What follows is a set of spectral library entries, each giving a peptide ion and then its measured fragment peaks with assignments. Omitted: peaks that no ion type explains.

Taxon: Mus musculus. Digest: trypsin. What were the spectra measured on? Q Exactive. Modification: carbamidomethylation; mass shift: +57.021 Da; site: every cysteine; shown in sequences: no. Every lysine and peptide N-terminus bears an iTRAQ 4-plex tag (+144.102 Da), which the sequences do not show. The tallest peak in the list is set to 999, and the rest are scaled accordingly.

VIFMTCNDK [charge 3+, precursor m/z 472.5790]
104.053 153 imm M
120.081 254 imm F
133.043 231 imm C(cam)
145.108 999 intact tag
244.178 298 b1
291.215 827 y1
357.262 570 b2
406.242 240 y2
476.335 280 a3
503.259 151 y3-NH3
504.331 817 b3
520.285 310 y3
635.372 104 b4
663.290 89 y4-NH3
680.317 129 y4
Probability correct: 99%

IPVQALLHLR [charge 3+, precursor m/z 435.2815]
101.071 224 imm Q
110.071 441 imm H
112.087 56 imm R-NH3
145.108 414 intact tag
158.092 132 y1-NH3
169.134 335 internal PV-CO
175.119 999 y1
197.128 128 internal PV
213.135 272 y3++
223.155 206 internal LH-CO
230.198 141 a1
251.150 496 internal LH
258.193 473 b1
271.176 144 y2-NH3
288.203 362 y2
325.186 254 internal PVQ
355.245 101 b2
364.234 167 internal LLH
396.223 129 internal PVQA
408.234 209 y3-NH3
425.261 600 y3
426.321 72 a3
454.314 649 b3
521.319 69 y4-NH3
538.345 780 y4
554.378 52 a4
582.374 388 b4
651.430 347 y5
653.411 235 b5
722.467 396 y6
833.500 155 y7-NH3
850.523 176 y7
949.598 67 y8
Probability correct: 99%

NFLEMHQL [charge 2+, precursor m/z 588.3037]
101.071 62 imm Q
104.053 31 imm M
110.071 659 imm H
120.081 31 imm F
132.102 38 y1
145.108 137 intact tag
241.112 39 internal MH-CO
242.150 313 y2-H2O
243.134 215 y2-NH3
259.152 153 b1
260.160 59 y2
266.125 100 internal HQ
269.106 110 internal MH
378.225 58 a2
380.192 26 y3-NH3
397.165 40 internal MHQ
397.219 86 y3
398.149 25 internal EMH
406.220 253 b2
458.727 87 b6++
491.310 89 a3
511.233 29 y4-NH3
519.305 279 b3
522.757 67 b7++
528.260 29 y4
579.789 36 precursor-NH3++
620.354 84 a4
648.348 999 b4
751.393 58 a5
779.388 380 b5
888.451 41 a6
916.442 31 b6
Probability correct: 99%